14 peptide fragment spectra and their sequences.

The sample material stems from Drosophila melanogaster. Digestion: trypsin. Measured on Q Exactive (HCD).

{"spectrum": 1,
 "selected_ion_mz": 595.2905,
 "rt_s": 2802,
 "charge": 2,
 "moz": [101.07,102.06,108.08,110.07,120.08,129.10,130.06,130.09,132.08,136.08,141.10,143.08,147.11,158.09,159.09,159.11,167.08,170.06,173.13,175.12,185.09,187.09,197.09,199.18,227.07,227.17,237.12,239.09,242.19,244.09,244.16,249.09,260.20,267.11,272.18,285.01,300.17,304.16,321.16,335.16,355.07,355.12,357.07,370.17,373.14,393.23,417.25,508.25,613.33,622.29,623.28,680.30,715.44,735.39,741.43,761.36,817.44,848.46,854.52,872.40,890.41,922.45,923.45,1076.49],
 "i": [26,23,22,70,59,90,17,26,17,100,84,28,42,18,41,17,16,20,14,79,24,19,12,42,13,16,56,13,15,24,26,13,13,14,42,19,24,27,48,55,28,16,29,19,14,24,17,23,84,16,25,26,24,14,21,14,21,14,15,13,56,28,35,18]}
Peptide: LWEENEELK
Match confidence: 0.99
Monoisotopic mass: 1188.5663 Da
Peak annotations:
  147.11 y1
  260.20 y2
  761.36 y6
  890.41 y7
  1076.49 y8
  300.17 b2
  129.10 y1-H2O
  130.09 y1-NH3
  242.19 y2-H2O
  872.40 y7-H2O
  272.18 a2
  102.06 immonium E
  159.09 immonium W

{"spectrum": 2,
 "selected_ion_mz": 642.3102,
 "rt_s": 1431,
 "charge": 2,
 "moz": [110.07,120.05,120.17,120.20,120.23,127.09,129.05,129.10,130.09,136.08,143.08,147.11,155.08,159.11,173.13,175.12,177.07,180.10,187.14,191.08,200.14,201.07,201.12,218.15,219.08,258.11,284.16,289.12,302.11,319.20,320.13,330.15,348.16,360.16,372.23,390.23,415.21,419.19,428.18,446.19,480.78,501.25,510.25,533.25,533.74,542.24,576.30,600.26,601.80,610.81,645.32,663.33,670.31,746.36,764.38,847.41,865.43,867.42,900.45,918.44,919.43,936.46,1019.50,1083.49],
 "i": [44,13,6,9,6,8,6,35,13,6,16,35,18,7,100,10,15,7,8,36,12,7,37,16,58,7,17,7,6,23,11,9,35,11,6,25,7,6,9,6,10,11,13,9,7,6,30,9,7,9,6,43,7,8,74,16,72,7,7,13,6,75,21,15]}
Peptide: SLM[Oxidation]ATTSGEATAK
Match confidence: 0.99
Monoisotopic mass: 1282.6075 Da
Peak annotations:
  147.11 y1
  218.15 y2
  319.20 y3
  390.23 y4
  576.30 y6
  663.33 y7
  764.38 y8
  865.43 y9
  936.46 y10
  201.12 b2
  348.16 b3
  419.19 b4
  129.10 y1-H2O
  130.09 y1-NH3
  200.14 y2-H2O
  372.23 y4-H2O
  645.32 y7-H2O
  847.41 y9-H2O
  918.44 y10-H2O
  1019.50 y11-CH4SO
  533.25 y11-H2O++
  533.74 y11-NH3++
  284.16 b3-CH4SO
  330.15 b3-H2O
  173.13 a2
  191.08 internal M[Oxidation]A-CO
  219.08 internal M[Oxidation]A
  258.11 internal GEA
  302.11 internal M[Oxidation]AT-H2O
  320.13 internal M[Oxidation]AT

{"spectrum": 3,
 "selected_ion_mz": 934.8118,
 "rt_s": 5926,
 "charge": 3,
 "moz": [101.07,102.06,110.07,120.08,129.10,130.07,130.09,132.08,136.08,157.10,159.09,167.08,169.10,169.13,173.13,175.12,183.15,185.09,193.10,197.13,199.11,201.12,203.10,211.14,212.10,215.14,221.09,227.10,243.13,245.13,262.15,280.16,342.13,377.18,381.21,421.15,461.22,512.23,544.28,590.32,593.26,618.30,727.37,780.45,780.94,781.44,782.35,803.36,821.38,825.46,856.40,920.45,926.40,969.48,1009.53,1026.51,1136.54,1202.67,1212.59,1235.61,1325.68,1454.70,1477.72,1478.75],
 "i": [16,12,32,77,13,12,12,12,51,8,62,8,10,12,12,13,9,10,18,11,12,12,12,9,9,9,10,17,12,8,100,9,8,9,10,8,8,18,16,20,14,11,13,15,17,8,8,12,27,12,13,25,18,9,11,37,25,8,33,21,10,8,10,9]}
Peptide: [Gln->pyro-Glu]-QGDHFTLSGPLVLEIWGIENAHVMR
Match confidence: 0.90
Monoisotopic mass: 2801.3959 Da
Peak annotations:
  175.12 y1
  727.37 y6
  856.40 y7
  969.48 y8
  1026.51 y9
  1212.59 y10
  1325.68 y11
  1454.70 y12
  421.15 b4
  782.35 b7
  926.40 b9
  512.23 b10++
  1136.54 b11
  1235.61 b12
  618.30 b12++
  1477.72 b14
  101.07 immonium Q
  102.06 immonium E
  110.07 immonium H
  120.08 immonium F
  159.09 immonium W

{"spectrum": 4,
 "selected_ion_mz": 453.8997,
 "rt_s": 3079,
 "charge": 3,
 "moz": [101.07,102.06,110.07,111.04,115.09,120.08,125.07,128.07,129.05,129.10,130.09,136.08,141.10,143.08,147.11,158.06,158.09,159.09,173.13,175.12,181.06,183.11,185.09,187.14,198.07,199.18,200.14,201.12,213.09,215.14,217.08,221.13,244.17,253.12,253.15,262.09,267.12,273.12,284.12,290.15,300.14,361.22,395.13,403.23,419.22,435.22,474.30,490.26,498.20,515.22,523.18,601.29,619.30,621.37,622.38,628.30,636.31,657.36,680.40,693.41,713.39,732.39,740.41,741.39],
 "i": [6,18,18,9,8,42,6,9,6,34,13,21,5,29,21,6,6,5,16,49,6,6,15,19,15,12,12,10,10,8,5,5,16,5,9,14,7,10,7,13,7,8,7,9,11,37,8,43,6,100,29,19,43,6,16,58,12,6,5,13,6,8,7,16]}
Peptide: NREDILESLDR
Match confidence: 0.99
Monoisotopic mass: 1358.6790 Da
Peak annotations:
  175.12 y1
  290.15 y2
  403.23 y3
  490.26 y4
  619.30 y5
  732.39 y6
  515.22 b4
  628.30 b5
  741.39 b6
  158.09 y1-NH3
  273.12 y2-NH3
  601.29 y5-H2O
  498.20 b4-NH3
  713.39 a6
  102.06 immonium E

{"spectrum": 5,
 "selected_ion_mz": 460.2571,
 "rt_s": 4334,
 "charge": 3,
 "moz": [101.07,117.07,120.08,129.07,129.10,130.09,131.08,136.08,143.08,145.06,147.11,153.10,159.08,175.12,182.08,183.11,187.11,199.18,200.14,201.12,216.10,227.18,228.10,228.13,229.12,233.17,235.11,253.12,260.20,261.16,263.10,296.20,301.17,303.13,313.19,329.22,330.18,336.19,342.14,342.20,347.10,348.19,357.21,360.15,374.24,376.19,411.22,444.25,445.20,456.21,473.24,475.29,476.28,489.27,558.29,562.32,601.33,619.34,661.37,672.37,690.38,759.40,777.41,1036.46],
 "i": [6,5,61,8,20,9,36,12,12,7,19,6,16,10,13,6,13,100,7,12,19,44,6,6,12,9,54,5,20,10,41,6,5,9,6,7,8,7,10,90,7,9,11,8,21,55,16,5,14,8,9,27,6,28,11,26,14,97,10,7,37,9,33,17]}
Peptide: LIDFLSAGSTNLK
Match confidence: 0.99
Monoisotopic mass: 1377.7504 Da
Peak annotations:
  147.11 y1
  260.20 y2
  374.24 y3
  475.29 y4
  562.32 y5
  619.34 y6
  690.38 y7
  777.41 y8
  227.18 b2
  342.20 b3
  489.27 b4
  129.10 y1-H2O
  130.09 y1-NH3
  357.21 y3-NH3
  601.33 y6-H2O
  301.17 y6-H2O++
  672.37 y7-H2O
  759.40 y8-H2O
  199.18 a2
  101.07 internal AG-CO
  117.07 internal GS-CO
  129.07 internal AG
  131.08 internal SA-CO
  145.06 internal GS
  159.08 internal SA
  183.11 internal LS-H2O
  200.14 internal NL-CO
  201.12 internal LS
  216.10 internal TN
  228.13 internal NL
  229.12 internal ID
  235.11 internal DF-CO
  261.16 internal FL
  263.10 internal DF
  303.13 internal STN
  330.18 internal FLS-H2O
  348.19 internal FLS
  360.15 internal GSTN
  376.19 internal IDF
  120.08 immonium F

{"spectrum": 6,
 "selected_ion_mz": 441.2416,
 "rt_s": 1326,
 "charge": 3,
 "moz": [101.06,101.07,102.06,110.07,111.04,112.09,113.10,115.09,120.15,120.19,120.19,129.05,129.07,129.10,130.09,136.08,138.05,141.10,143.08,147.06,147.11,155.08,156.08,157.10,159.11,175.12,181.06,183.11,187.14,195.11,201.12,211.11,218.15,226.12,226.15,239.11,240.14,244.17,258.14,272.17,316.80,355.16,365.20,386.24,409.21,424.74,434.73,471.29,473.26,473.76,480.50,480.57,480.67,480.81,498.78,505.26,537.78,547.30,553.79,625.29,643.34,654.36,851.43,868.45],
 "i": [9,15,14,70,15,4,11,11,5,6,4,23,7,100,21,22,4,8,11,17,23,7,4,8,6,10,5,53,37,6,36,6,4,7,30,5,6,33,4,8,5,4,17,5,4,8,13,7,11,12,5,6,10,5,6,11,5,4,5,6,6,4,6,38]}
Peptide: EVPKPQEQAAPK
Match confidence: 0.99
Monoisotopic mass: 1320.7038 Da
Peak annotations:
  147.11 y1
  244.17 y2
  386.24 y4
  643.34 y6
  868.45 y8
  434.73 y8++
  498.78 y9++
  547.30 y10++
  365.20 y10+++
  129.10 y1-H2O
  130.09 y1-NH3
  226.15 y2-H2O
  851.43 y8-NH3
  211.11 b2-H2O
  102.06 a1
  201.12 a2
  240.14 internal AAP
  355.16 internal PQE
  625.29 internal PQEQAA
  101.07 immonium Q

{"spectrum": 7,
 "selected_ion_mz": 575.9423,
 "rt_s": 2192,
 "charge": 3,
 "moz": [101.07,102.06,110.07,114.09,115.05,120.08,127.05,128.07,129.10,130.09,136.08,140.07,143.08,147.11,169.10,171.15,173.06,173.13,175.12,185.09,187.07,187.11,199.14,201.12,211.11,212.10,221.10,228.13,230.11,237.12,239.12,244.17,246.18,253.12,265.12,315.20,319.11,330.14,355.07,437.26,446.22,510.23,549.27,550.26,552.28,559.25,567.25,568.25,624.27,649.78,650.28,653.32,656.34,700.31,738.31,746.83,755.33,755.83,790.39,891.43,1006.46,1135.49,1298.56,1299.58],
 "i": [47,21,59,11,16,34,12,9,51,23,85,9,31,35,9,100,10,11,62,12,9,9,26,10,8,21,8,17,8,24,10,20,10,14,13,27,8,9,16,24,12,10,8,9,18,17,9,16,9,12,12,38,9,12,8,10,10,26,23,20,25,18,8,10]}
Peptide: VVQTYEDTHTDYVR
Match confidence: 0.99
Monoisotopic mass: 1724.8006 Da
Peak annotations:
  175.12 y1
  437.26 y3
  552.28 y4
  653.32 y5
  790.39 y6
  891.43 y7
  446.22 y7++
  1006.46 y8
  1135.49 y9
  568.25 y9++
  1298.56 y10
  649.78 y10++
  700.31 y11++
  199.14 b2
  559.25 y9-H2O++
  755.33 y12-H2O++
  755.83 y12-NH3++
  171.15 a2
  212.10 internal QT-H2O
  221.10 internal TH-H2O
  228.13 internal VQ
  230.11 internal QT
  237.12 internal TY-CO
  239.12 internal TH
  265.12 internal TY
  101.07 immonium Q
  102.06 immonium E
  110.07 immonium H
  136.08 immonium Y
  650.28 y10++ M+1

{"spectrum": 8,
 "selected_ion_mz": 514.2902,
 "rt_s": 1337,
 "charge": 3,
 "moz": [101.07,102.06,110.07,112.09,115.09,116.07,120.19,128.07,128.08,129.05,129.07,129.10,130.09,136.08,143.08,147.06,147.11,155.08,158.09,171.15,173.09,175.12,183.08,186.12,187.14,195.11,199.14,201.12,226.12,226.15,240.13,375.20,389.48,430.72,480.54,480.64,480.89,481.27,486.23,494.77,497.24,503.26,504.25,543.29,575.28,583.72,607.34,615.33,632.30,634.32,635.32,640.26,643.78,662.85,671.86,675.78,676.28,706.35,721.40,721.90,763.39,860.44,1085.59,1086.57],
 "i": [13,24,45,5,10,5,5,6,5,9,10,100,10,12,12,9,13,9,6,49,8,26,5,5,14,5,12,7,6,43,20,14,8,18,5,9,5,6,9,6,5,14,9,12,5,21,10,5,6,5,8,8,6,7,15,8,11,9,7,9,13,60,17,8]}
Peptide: VVEKPKPGAGQQFR
Match confidence: 0.99
Monoisotopic mass: 1539.8522 Da
Peak annotations:
  175.12 y1
  635.32 y5
  706.35 y6
  763.39 y7
  860.44 y8
  430.72 y8++
  494.77 y9++
  1085.59 y10
  543.29 y10++
  607.34 y11++
  671.86 y12++
  721.40 y13++
  481.27 y13+++
  199.14 b2
  158.09 y1-NH3
  662.85 y12-H2O++
  171.15 a2
  226.12 internal PGA
  101.07 immonium Q
  102.06 immonium E
  112.09 immonium R-NH3
  721.90 y13++ M+1

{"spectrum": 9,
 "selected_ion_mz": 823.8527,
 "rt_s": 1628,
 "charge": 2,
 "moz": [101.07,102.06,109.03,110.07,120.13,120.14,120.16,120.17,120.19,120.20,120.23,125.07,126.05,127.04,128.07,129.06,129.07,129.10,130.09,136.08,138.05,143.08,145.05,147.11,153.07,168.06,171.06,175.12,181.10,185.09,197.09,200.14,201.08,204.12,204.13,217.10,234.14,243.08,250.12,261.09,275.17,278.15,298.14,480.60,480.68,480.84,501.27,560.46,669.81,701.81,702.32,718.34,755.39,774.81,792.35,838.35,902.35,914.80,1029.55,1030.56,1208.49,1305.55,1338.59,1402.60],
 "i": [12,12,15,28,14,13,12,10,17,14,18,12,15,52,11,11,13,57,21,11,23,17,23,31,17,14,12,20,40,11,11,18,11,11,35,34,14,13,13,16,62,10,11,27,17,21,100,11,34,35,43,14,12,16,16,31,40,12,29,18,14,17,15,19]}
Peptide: M[Oxidation]PPPSAAM[Oxidation]TDDPEAGK
Match confidence: 0.90
Monoisotopic mass: 1645.6964 Da
Peak annotations:
  147.11 y1
  204.13 y2
  275.17 y3
  501.27 y5
  1305.55 y13
  1402.60 y14
  701.81 y14++
  129.10 y1-H2O
  130.09 y1-NH3
  669.81 y14-CH4SO++
  181.10 b2-CH4SO
  278.15 b3-CH4SO
  217.10 a2
  298.14 internal PEA
  102.06 immonium E
  702.32 y14++ M+1

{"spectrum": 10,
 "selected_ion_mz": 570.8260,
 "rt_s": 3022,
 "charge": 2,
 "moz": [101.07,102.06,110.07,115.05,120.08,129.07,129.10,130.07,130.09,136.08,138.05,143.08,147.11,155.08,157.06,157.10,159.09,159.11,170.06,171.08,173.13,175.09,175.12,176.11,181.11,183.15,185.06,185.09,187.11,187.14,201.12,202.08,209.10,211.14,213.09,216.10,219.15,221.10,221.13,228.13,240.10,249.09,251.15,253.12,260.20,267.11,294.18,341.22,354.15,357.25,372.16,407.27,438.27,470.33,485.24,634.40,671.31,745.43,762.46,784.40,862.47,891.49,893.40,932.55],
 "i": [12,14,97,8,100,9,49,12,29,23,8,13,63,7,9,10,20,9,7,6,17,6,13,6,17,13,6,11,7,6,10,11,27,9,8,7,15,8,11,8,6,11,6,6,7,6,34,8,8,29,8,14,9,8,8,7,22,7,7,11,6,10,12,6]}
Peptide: HAYLADIPIK
Match confidence: 0.99
Monoisotopic mass: 1139.6339 Da
Peak annotations:
  147.11 y1
  260.20 y2
  357.25 y3
  470.33 y4
  932.55 y8
  209.10 b2
  372.16 b3
  485.24 b4
  671.31 b6
  784.40 b7
  129.10 y1-H2O
  130.09 y1-NH3
  354.15 b3-H2O
  181.11 a2
  110.07 immonium H
  136.08 immonium Y

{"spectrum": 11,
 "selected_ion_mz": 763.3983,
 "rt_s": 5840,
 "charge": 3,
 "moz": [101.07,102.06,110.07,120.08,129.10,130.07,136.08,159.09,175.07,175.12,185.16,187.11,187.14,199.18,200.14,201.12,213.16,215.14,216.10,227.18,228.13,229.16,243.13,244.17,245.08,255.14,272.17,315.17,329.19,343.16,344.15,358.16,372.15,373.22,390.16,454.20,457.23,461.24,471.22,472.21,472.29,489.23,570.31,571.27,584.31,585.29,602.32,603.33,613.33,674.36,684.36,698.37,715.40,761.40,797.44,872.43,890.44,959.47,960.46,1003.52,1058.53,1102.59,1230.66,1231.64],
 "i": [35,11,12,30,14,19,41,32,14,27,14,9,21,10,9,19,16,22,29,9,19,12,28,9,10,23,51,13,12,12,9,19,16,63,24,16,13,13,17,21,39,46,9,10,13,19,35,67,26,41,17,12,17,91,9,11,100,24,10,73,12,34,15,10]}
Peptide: SSSQVIIEDVQVLESAMVTPR
Match confidence: 0.99
Monoisotopic mass: 2287.1730 Da
Peak annotations:
  175.12 y1
  272.17 y2
  373.22 y3
  472.29 y4
  603.33 y5
  674.36 y6
  761.40 y7
  890.44 y8
  1003.52 y9
  1102.59 y10
  1230.66 y11
  175.07 b2
  390.16 b4
  489.23 b5
  602.32 b6
  715.40 b7
  959.47 b9
  1058.53 b10
  255.14 y2-NH3
  228.13 y4-NH3++
  872.43 y8-H2O
  372.15 b4-H2O
  471.22 b5-H2O
  472.21 b5-NH3
  584.31 b6-H2O
  585.29 b6-NH3
  698.37 b7-NH3
  461.24 a5
  185.16 internal VI-CO
  199.18 internal II-CO
  201.12 internal VT
  213.16 internal VI
  215.14 internal IE-CO
  216.10 internal SQ
  227.18 internal II
  243.13 internal IE
  245.08 internal ED
  315.17 internal SQV
  343.16 internal DVQ
  344.15 internal EDV
  358.16 internal IED
  457.23 internal IEDV
  101.07 immonium Q
  102.06 immonium E

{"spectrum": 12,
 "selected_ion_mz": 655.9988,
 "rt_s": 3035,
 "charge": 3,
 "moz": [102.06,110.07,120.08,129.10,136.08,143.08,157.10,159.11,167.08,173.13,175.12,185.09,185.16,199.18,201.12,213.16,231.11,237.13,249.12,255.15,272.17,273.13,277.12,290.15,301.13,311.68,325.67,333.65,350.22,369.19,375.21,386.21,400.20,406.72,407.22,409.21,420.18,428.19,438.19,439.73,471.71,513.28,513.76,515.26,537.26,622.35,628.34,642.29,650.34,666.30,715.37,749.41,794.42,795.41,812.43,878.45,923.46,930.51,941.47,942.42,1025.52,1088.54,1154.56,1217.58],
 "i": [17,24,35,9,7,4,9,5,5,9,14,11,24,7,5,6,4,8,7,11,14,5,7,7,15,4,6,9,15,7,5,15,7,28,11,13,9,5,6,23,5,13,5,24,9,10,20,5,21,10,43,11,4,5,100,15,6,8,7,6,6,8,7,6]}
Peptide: IVHYHVEFEPSIENPR
Match confidence: 0.99
Monoisotopic mass: 1964.9745 Da
Peak annotations:
  175.12 y1
  272.17 y2
  386.21 y3
  515.26 y4
  628.34 y5
  715.37 y6
  812.43 y7
  406.72 y7++
  941.47 y8
  1088.54 y9
  1217.58 y10
  213.16 b2
  350.22 b3
  513.28 b4
  650.34 b5
  325.67 b5++
  749.41 b6
  375.21 b6++
  878.45 b7
  439.73 b7++
  1025.52 b8
  1154.56 b9
  255.15 y2-NH3
  369.19 y3-NH3
  794.42 y7-H2O
  923.46 y8-H2O
  185.16 a2
  622.35 a5
  157.10 internal PS-CO
  167.08 internal PS-H2O
  173.13 internal SI-CO
  185.09 internal PS
  201.12 internal SI
  237.13 internal VH
  249.12 internal EF-CO
  273.13 internal HY-CO
  277.12 internal EF
  301.13 internal HY
  400.20 internal VHY
  438.19 internal HYH
  537.26 internal VHYH
  102.06 immonium E
  110.07 immonium H
  120.08 immonium F
  136.08 immonium Y

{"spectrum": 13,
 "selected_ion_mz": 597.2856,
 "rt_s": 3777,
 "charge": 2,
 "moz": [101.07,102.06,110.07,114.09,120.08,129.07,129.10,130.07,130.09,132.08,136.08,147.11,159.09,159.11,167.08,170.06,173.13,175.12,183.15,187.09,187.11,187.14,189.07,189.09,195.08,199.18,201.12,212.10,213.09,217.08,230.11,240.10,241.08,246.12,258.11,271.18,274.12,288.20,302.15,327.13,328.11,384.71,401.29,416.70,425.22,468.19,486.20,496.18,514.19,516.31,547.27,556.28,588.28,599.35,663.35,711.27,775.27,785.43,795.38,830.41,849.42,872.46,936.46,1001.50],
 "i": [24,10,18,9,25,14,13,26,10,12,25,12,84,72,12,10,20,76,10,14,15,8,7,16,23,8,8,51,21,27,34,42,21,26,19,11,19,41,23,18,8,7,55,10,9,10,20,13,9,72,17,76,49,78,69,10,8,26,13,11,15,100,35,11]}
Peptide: QESWM[Oxidation]DIIR
Match confidence: 0.99
Monoisotopic mass: 1192.5547 Da
Peak annotations:
  175.12 y1
  288.20 y2
  401.29 y3
  516.31 y4
  663.35 y5
  849.42 y6
  425.22 y6++
  936.46 y7
  258.11 b2
  271.18 y2-NH3
  599.35 y5-CH4SO
  785.43 y6-CH4SO
  416.70 y6-NH3++
  872.46 y7-CH4SO
  1001.50 y8-CH4SO
  240.10 b2-H2O
  241.08 b2-NH3
  327.13 b3-H2O
  328.11 b3-NH3
  514.19 b4-NH3
  775.27 b6-H2O
  101.07 a1
  230.11 a2
  588.28 parent-H2O++
  189.09 internal ES-CO
  217.08 internal ES
  246.12 internal SW-CO
  274.12 internal SW
  102.06 immonium E
  159.09 immonium W

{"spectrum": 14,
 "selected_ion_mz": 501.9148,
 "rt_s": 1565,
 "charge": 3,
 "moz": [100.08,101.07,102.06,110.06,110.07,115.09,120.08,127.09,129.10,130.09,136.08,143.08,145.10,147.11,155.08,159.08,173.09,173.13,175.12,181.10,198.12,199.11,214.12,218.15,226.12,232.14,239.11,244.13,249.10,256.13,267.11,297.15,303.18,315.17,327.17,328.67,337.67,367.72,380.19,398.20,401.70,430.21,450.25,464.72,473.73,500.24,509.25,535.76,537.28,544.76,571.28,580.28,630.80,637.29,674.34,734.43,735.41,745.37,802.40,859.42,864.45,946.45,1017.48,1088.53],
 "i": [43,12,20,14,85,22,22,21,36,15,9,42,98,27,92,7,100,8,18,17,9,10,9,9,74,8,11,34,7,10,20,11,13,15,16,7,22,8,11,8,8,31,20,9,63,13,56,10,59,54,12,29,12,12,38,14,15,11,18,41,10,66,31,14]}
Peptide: ATATAAASGGAHSFAGR
Match confidence: 0.99
Monoisotopic mass: 1502.7226 Da
Peak annotations:
  175.12 y1
  232.14 y2
  303.18 y3
  450.25 y4
  537.28 y5
  674.34 y6
  337.67 y6++
  745.37 y7
  802.40 y8
  401.70 y8++
  859.42 y9
  430.21 y9++
  946.45 y10
  473.73 y10++
  1017.48 y11
  509.25 y11++
  1088.53 y12
  544.76 y12++
  580.28 y13++
  630.80 y14++
  173.09 b2
  244.13 b3
  328.67 y6-H2O++
  464.72 y10-H2O++
  500.24 y11-H2O++
  535.76 y12-H2O++
  571.28 y13-H2O++
  155.08 b2-H2O
  226.12 b3-H2O
  327.17 b4-H2O
  398.20 b5-H2O
  145.10 a2
  115.09 internal AA-CO
  143.08 internal AA
  159.08 internal AS
  214.12 internal AAA
  315.17 internal ATAA
  110.07 immonium H
  120.08 immonium F